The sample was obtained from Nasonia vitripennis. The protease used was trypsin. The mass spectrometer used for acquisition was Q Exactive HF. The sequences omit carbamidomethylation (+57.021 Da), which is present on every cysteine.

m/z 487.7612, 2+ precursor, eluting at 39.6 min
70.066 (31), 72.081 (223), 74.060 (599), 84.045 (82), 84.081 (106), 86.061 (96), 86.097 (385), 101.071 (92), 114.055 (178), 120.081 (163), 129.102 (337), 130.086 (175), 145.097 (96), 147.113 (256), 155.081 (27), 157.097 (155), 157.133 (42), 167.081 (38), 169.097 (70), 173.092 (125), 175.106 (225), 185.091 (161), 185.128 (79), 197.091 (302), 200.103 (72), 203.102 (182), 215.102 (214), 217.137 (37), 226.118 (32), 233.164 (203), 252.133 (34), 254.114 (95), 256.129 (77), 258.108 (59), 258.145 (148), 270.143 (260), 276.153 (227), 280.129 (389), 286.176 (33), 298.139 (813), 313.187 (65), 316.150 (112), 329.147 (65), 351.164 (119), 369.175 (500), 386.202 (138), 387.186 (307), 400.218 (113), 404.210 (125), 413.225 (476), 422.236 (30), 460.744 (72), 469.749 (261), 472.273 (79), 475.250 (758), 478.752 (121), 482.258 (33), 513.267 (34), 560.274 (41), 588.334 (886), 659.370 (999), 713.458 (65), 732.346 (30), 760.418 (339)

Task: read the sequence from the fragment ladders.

Precursor m/z 487.7612 at 2+ works out to 973.508 Da neutral mass.

y ions, from the C-terminus, starting at water plus a proton (19.018):
y1 147.113: +128.095 = K
y2 276.153: +129.040 = E
y3 404.210: +128.057 = Q
y4 475.250: +71.040 = A
y5 588.334: +113.084 = L/I
y6 659.370: +71.036 = A
y7 760.418: +101.048 = T
From the last y ion up to MH+: 214.10 = a gap that may be D + V (this step gives no order)

b series, read from the N-terminus, starting from a proton (1.007):
b1 114.055: +113.048 = A with the terminal +42.01
b2 215.102: +101.047 = T
b3 316.150: +101.048 = T
b4 387.186: +71.036 = A

matched_peptide = [Acetyl]-ATTALAQEK; calculated_mass = 973.508 Da. The mass differences alone cannot distinguish L from I.

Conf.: very strong
What each peak is:
* 659.370 = y6
* 588.334 = y5
* 298.139 = b3-H2O
* 475.250 = y4
* 74.060 = immonium T
* 369.175 = b4-H2O
* 86.097 = immonium L/I
* 760.418 = y7
* 129.102 = y1-H2O
* 387.186 = b4
* 197.091 = b2-H2O
* 147.113 = y1
* 276.153 = y2
* 175.106 = internal TT-CO
* 215.102 = b2
* 203.102 = internal TT
* 114.055 = b1
* 130.086 = y1-NH3
* 185.091 = internal TT-H2O
* 258.145 = y2-H2O
* 386.202 = y3-H2O
* 173.092 = internal TA
* 404.210 = y3
* 478.752 = p-H2O²⁺
* 316.150 = b3
* 84.081 = immonium K-NH3
* 86.061 = a1
* 145.097 = internal TA-CO
* 101.071 = immonium Q
* 84.045 = immonium E-H2O
* 185.128 = internal AL
* 200.103 = internal AQ
* 329.147 = internal AQE
* 313.187 = internal LAQ
* 258.108 = internal QE
* 157.133 = internal AL-CO
* 482.258 = b5-H2O
* 286.176 = internal TAL
* 422.236 = y8-H2O²⁺
* 155.081 = internal TA-H2O